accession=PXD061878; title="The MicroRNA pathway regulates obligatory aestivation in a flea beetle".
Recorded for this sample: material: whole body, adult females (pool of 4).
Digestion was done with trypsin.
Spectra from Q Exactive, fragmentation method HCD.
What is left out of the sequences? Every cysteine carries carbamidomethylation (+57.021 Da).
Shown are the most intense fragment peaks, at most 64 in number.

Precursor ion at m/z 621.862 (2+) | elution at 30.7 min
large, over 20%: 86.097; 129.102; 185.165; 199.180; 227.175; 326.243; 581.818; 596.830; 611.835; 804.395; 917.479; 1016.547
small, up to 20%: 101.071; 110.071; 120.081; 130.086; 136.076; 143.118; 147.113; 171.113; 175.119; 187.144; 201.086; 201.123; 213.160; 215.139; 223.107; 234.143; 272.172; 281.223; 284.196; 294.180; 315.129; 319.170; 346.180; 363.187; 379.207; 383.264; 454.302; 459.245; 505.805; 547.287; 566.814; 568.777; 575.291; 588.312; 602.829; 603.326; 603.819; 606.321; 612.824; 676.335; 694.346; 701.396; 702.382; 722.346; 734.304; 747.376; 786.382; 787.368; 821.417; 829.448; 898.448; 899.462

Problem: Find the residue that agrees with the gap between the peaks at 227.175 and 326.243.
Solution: They sit 99.068 apart, and that matches valine (V) (residue mass 99.068).

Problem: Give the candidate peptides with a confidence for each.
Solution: ILVIGATGQAGSR
Assignment confidence: firm

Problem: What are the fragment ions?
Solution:
| m/z | ion |
|---|---|
| 86.097 | immonium L/I |
| 101.071 | immonium Q |
| 143.118 | int. IG-CO |
| 171.113 | int. IG |
| 175.119 | y1 |
| 185.165 | int. LV-CO |
| 199.180 | a2 |
| 213.160 | int. LV |
| 227.175 | b2 |
| 319.170 | y3 |
| 326.243 | b3 |
| 383.264 | int. LVIG |
| 459.245 | y10^2 |
| 575.291 | y6 |
| 676.335 | y7 |
| 747.376 | y8 |
| 786.382 | y9-H2O |
| 787.368 | y9-NH3 |
| 804.395 | y9 |
| 899.462 | y10-H2O |
| 917.479 | y10 |
| 1016.547 | y11 |
Another precursor seems to contribute: GGEAVQIEIGGGR/2 at m/z 621.83, with b4 315.129, y4 346.180, y6 588.312, y7 701.396, y8 829.448